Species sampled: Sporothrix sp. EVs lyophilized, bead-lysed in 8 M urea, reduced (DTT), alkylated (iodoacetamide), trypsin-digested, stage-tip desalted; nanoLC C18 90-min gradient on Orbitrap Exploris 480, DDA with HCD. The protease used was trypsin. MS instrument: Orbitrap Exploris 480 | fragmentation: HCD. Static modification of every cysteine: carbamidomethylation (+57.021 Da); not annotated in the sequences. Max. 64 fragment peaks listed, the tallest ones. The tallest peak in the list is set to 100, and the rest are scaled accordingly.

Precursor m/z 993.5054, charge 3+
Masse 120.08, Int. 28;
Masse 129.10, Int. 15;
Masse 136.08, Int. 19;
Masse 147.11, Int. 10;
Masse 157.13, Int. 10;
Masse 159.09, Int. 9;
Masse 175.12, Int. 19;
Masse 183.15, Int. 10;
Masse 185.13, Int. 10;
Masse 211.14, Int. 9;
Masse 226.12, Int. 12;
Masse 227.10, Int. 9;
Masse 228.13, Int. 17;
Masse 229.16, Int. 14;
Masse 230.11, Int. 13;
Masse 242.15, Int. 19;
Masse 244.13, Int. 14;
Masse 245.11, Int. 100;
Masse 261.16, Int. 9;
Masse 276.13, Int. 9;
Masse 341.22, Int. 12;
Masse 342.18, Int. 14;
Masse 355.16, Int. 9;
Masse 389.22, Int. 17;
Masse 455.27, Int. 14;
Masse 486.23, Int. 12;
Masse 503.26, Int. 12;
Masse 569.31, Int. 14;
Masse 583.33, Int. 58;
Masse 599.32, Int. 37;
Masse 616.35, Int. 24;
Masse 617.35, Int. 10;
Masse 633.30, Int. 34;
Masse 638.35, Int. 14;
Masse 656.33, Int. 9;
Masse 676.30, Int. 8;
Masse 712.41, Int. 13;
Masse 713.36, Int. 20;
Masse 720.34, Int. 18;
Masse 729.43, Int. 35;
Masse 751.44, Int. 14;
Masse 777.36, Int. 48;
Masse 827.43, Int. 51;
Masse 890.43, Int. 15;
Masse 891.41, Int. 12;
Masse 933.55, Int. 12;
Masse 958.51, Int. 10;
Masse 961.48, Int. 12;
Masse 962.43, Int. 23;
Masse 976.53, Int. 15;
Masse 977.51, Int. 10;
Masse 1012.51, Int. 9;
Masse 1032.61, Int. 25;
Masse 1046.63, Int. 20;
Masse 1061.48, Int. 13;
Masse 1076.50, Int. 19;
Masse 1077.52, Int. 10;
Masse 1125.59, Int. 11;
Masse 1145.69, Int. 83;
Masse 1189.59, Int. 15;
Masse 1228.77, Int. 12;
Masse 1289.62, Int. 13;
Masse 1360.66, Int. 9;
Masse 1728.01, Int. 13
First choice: QFINLIPSENFTSQAVLDALGSPM[Oxidation]QNK
How sure: 0.99
Other possibilities: nothing close
PTMs: oxidation on M24 | Mass error: +3.0 ppm | Intensity explained: 41% | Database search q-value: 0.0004
Annotation: y(7)+ = 777.36; b(5)-NH3+ = 599.32; b(6)+ = 729.43; y(5)+ = 633.30; imm(F) = 120.08; b(5)+ = 616.35; y(7)-CH4SO+ = 713.36; y(10)+ = 1076.50; ALG internal = 242.15; y(6)+ = 720.34; b(3)+ = 389.22; y(11)+ = 1189.59; y(1)-H2O+ = 129.10; y(8)+ = 890.43; y(2)-NH3+ = 244.13; y(5)-CH4SO+ = 569.31; b(6)-NH3+ = 712.41; b(4)-NH3+ = 486.23; INL internal = 341.22; b(4)+ = 503.26; y(9)+ = 961.48; y(11)-CH4SO+ = 1125.59; y(1)+ = 147.11; y(6)-CH4SO+ = 656.33; y(10)-CH4SO+ = 1012.51; b(2)+ = 276.13; y(2)+ = 261.16; PSENFT internal = 676.30